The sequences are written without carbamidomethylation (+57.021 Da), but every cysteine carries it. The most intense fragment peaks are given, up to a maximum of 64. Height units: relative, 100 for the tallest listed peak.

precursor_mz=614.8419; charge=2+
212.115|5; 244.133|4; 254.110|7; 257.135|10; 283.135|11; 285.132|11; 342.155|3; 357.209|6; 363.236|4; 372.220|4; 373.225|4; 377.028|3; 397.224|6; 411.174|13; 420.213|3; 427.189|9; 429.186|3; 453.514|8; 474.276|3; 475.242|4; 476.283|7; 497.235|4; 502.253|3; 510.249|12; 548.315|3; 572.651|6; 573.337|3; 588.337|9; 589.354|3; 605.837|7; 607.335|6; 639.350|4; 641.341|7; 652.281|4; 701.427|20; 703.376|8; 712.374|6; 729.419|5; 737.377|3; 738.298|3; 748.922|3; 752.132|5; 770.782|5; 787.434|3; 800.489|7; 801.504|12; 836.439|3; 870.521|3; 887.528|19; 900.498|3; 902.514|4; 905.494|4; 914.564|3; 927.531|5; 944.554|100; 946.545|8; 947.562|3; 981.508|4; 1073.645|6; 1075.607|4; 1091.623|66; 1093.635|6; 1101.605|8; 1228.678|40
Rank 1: HFGSVIAQTIR
Reliability: 99%
Mods: none
Elemental formula: C55H89N17O15
Monoisotopic mass: 1227.6724 Da
Precursor error: -2.6 ppm
Explained intensity: 62%
Backbone bonds with an ion: 7 of 10
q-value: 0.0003
Protein match: FAS-associated factor 1 (Faf1, P54731)
Residues: 430-440
Species: Mus musculus
Stretches of unproven order: Q8-R11
Fragment ions:
588.34 → y5
701.43 → y6
800.49 → y7
887.53 → y8
944.55 → y9
1091.62 → y10
285.13 → b2
342.16 → b3
429.19 → b4
641.34 → b6
712.37 → b7
372.22 → y3-17
927.53 → y9-17
411.17 → b4-18
510.25 → b5-18
257.14 → a2
605.84 → precursor-18^2
1228.68 → precursor
357.21 → internal GSVI

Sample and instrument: The sample originates from Mus musculus. The sample: material: sperm from caudal epididymis; time: 8 weeks old; multiplexed genotypes: Tmem232 knockout and wild type. Proteolysis: trypsin. MS used: timsTOF Pro. Charge deconvolution was applied to those fragments whose charge was readable.